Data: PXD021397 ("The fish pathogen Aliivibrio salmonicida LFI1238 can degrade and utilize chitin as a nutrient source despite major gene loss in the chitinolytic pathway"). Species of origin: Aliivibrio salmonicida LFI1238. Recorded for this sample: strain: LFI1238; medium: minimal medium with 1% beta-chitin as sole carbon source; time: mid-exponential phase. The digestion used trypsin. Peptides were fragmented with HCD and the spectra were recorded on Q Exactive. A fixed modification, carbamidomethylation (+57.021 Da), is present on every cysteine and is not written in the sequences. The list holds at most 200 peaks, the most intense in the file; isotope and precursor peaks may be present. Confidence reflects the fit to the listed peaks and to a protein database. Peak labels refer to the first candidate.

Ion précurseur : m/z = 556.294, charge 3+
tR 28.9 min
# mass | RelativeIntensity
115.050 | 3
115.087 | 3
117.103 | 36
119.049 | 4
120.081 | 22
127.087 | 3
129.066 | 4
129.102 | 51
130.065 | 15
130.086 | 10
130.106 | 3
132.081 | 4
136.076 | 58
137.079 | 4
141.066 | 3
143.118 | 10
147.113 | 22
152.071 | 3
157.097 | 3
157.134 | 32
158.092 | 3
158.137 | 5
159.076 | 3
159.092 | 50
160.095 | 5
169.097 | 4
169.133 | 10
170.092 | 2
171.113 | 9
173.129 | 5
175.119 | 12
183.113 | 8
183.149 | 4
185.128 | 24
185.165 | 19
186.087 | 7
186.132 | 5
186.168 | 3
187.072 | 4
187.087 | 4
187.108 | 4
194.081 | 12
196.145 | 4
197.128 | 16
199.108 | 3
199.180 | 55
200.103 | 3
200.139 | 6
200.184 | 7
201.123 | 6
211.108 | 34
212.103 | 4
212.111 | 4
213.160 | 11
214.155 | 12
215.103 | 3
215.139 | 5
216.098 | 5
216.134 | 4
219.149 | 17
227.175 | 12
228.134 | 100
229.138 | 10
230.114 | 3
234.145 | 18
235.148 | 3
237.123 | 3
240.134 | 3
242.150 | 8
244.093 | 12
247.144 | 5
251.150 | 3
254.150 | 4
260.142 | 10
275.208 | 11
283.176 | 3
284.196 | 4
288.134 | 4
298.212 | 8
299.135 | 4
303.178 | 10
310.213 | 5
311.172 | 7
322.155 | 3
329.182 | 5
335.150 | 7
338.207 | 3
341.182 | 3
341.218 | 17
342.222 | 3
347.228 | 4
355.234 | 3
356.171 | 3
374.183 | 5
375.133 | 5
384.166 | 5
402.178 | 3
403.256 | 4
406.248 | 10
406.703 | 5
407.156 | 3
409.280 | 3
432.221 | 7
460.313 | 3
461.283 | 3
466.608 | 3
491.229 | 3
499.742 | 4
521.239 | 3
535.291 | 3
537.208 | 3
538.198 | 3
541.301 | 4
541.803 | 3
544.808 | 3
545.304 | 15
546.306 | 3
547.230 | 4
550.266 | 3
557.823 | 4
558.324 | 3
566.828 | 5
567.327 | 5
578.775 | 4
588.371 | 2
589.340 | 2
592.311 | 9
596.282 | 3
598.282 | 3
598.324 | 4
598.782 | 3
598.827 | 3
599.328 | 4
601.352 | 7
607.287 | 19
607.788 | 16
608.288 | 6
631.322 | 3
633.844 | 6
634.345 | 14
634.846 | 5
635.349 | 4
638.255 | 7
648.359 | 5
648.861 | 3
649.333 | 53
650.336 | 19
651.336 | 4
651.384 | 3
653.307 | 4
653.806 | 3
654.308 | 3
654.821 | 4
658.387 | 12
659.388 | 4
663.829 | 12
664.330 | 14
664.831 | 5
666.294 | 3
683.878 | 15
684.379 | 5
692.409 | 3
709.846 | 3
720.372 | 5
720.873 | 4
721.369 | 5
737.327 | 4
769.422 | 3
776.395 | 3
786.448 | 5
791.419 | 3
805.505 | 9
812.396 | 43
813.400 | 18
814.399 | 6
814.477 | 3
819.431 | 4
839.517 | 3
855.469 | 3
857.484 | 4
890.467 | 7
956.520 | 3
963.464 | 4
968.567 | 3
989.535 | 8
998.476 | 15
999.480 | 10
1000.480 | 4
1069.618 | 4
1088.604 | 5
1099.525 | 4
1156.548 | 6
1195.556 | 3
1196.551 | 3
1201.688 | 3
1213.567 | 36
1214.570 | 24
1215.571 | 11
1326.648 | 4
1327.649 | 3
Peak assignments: 147.113 = y1 +K, 275.208 = y2 +K, 406.248 = y3 +M, 535.291 = y4 +E, 592.311 = y5 +G, 649.333 = y6 +G, 812.396 = y7 +Y, 406.703 = y7++, 998.476 = y8 +W, 499.742 = y8++, 1099.525 = y9 +T, 550.266 = y9++, 1156.548 = y10 +G, 578.775 = y10++, 1213.567 = y11 +G, 607.287 = y11++, 1326.648 = y12 +I, 663.829 = y12++, 720.372 = y13++ +I, 228.134 = b2 +VQ, 341.218 = b3 +I, 855.469 = b8, 129.102 = y1-H2O, 130.086 = y1-NH3, 631.322 = y6-H2O, 491.229 = y8-NH3++, 1195.556 = y11-H2O, 598.282 = y11-H2O++, 654.821 = y12-H2O++, 211.108 = b2-NH3, 651.384 = b7-H2O, 200.139 = a2, 115.050 = GG internal, 141.066 = GT-H2O internal, 143.118 = IG-CO internal, 159.076 = GT internal, 171.113 = IG internal, 187.072 = GE internal, 199.180 = II-CO internal, 214.155 = QI-CO internal, 216.098 = GGT internal, 227.175 = II internal, 242.150 = QI internal, 244.093 = GGE internal, 260.142 = MK internal, 284.196 = IIG internal, 288.134 = TW internal, 329.182 = IGGT internal, 355.234 = QII internal, 375.133 = GGEM internal, 402.178 = GGTW internal, 407.156 = YGGE internal, 136.076 = immonium Y, 159.092 = immonium W, 130.106 = y1-H2O isotope, 137.079 = immonium Y isotope, 160.095 = immonium W isotope, 200.184 = II-CO internal isotope, 212.111 = b2-NH3 isotope, 229.138 = b2 isotope, 342.222 = b3 isotope, 598.782 = y11-H2O++ isotope, 607.788 = y11++ isotope, 608.288 = y11++ 2nd isotope, 650.336 = y6 isotope, 651.336 = y6 2nd isotope, 664.330 = y12++ isotope, 664.831 = y12++ 2nd isotope, 720.873 = y13++ isotope, 721.369 = y13++ 2nd isotope, 813.400 = y7 isotope, 814.399 = y7 2nd isotope, 999.480 = y8 isotope, 1000.480 = y8 2nd isotope, 1196.551 = y11-H2O isotope, 1214.570 = y11 isotope, 1215.571 = y11 2nd isotope, 1327.649 = y12 isotope
Candidate peptides:
1) VQIIGGTWYGGEMKK (99%)
Molecular formula: C76H119N19O21S
Backbone bonds with an ion: 13 of 14
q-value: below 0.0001
Protein's organism: Aliivibrio salmonicida